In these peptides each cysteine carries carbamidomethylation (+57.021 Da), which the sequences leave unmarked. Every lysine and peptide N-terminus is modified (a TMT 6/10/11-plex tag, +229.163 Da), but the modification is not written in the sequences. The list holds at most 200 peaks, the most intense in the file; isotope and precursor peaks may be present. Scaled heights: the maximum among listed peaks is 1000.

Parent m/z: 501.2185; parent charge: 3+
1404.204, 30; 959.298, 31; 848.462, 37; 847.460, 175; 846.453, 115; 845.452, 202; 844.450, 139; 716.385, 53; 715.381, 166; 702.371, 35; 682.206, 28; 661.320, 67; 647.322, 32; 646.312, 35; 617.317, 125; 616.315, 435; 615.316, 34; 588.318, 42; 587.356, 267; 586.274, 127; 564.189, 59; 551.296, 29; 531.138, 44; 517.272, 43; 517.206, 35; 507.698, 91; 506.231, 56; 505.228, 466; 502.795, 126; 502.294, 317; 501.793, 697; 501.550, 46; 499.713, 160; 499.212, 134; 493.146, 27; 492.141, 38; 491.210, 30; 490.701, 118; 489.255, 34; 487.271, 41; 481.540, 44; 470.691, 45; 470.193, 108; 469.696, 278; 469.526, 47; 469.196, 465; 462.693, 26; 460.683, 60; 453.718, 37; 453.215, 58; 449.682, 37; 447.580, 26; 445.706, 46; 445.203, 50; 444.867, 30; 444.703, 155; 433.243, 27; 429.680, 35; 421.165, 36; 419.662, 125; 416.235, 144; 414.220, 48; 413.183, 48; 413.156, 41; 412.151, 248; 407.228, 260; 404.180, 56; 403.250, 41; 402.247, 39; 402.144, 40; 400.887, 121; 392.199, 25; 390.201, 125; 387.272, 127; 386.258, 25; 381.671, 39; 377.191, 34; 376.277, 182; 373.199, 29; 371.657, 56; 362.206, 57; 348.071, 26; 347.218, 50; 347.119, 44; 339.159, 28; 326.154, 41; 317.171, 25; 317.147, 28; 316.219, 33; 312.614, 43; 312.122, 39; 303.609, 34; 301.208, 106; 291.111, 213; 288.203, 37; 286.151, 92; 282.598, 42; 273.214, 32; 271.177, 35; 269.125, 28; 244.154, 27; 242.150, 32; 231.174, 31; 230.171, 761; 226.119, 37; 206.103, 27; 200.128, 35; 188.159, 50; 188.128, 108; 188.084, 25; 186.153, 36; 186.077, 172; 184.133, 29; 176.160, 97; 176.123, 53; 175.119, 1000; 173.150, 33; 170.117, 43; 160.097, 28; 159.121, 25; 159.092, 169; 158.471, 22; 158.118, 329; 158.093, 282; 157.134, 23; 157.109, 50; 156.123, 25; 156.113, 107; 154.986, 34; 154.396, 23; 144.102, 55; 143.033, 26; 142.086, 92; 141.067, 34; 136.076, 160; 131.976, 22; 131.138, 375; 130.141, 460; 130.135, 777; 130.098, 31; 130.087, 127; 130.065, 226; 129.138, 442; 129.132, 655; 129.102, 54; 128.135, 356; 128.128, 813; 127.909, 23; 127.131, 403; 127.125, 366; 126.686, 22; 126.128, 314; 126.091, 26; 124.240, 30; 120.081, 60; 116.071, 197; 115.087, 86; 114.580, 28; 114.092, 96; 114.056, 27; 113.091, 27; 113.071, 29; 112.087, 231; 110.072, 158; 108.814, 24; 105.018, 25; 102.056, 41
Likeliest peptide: CDVGAENWQR with a calcium ion in place of two protons (+37.947 Da) (unlocalised), probability 0.90
From protein: Myomesin-1 (Myom1, Q62234)
Protein positions: 656-665
Precursor neutral mass: 1500.634 Da
Peak identities: 175.12 [y1], 489.26 [y3], 421.17 [y6++], 449.68 [y7++], 499.21 [y8++], 390.20 [b1], 505.23 [b2], 661.32 [b4], 157.11 [y1-H2O], 158.09 [y1-NH3], 286.15 [y2-NH3], 586.27 [y4-NH3], 490.70 [y8-NH3++], 362.21 [a1], 112.09 [immonium R-NH3], 159.09 [immonium W], 230.17 [whole tag], 126.13 [reporter ion], 127.13 [reporter ion], 127.13 [reporter ion], 128.13 [reporter ion], 128.14 [reporter ion], 129.13 [reporter ion], 129.14 [reporter ion], 130.14 [reporter ion], 130.14 [reporter ion], 131.14 [reporter ion], 113.09 [immonium R-NH3 isotope], 160.10 [immonium W isotope], 176.12 [y1 isotope], 231.17 [whole tag isotope], 499.71 [y8++ isotope], 506.23 [b2 isotope]

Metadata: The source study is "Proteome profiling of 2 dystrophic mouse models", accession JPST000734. The sample was obtained from Mus musculus. Sample conditions: strain: C57BL/6 background; material: tibialis anterior muscle; health: mixed: healthy and Duchenne muscular dystrophy models; time: 80 weeks of age; multiplexed genotypes: wild type, mdx, mdx52 (3 mice each); fraction: IEF fraction 32. Proteolytic enzyme: trypsin. Acquisition: HCD on Q Exactive.